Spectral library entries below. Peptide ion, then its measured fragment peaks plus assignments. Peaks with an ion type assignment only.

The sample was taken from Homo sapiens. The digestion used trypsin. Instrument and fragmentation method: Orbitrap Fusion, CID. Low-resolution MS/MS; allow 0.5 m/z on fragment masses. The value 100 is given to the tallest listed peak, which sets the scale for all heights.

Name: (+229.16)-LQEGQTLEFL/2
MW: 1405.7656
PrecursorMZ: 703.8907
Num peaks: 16
279.1 27 y2
390.1 10 y3-H2O
408.1 12 y3
471.2 4 b2
521.2 4 y4
600.3 3 b3
622.2 11 y5
629.3 9 a4
694.8 43 precursor-H2O++
785.4 15 b5
886.4 12 b6
999.5 46 b7
1000.4 3 b7 isotope
1064.5 3 y9
1128.5 100 b8
1129.5 6 b8 isotope
Match confidence: 0.99

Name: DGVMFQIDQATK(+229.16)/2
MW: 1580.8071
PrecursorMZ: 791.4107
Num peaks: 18
376.2 81 y1
477.3 93 y2
548.4 66 y3
590.3 24 y8++
655.8 53 y9++
676.4 70 y4
678.2 41 b6
773.4 81 y5-H2O
774.5 29 y5-H2O isotope
782.5 100 precursor-H2O++
904.5 66 y6
906.4 37 b8
1032.6 63 y7
1034.4 32 b9
1105.4 66 b10
1179.6 37 y8
1188.5 24 b11-H2O
1206.5 61 b11
Match confidence: 0.99